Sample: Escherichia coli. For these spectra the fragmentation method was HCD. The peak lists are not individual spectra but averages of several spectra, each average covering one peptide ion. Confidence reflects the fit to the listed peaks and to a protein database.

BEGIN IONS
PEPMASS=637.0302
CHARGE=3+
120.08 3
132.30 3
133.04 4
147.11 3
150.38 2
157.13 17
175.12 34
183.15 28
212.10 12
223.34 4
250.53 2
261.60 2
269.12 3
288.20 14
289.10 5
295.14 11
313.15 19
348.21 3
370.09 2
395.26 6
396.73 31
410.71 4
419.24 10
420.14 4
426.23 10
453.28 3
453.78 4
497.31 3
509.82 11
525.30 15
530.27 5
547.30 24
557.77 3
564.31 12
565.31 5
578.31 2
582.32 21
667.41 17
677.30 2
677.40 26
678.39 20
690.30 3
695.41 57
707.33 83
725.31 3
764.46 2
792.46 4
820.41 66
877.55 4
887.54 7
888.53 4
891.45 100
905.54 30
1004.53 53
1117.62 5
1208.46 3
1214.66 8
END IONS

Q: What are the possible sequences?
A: {"PNTLVGLPLIALC[Carbamidomethyl]QMLR": 0.99}

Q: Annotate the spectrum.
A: y(1) (175.12); y(2) (288.20); y(3) (419.24); y(4) (547.30); y(5) (707.33); y(6) (820.41); y(6)(2+) (410.71); y(7) (891.45); y(8) (1004.53); y(9) (1117.62); y(10) (1214.66); b(2) (212.10); b(3) (313.15); b(4) (426.23); b(5) (525.30); b(6) (582.32); b(7) (695.41); b(8) (792.46); b(9) (905.54); y(4)-NH3 (530.27); y(5)-NH3 (690.30); b(3)-H2O (295.14); b(6)-H2O (564.31); b(7)-H2O (677.40); b(9)-H2O (887.54); b(9)-NH3 (888.53); a(5) (497.31); a(7) (667.41); a(8) (764.46); a(9) (877.55); internal-C[Carbamidomethyl]Q (289.10); internal-PLIA (395.26); internal-C[Carbamidomethyl]QM (420.14); Imm-C(cam) (133.04); b(6)-H2O+i (565.31); b(7)-H2O+i (678.39)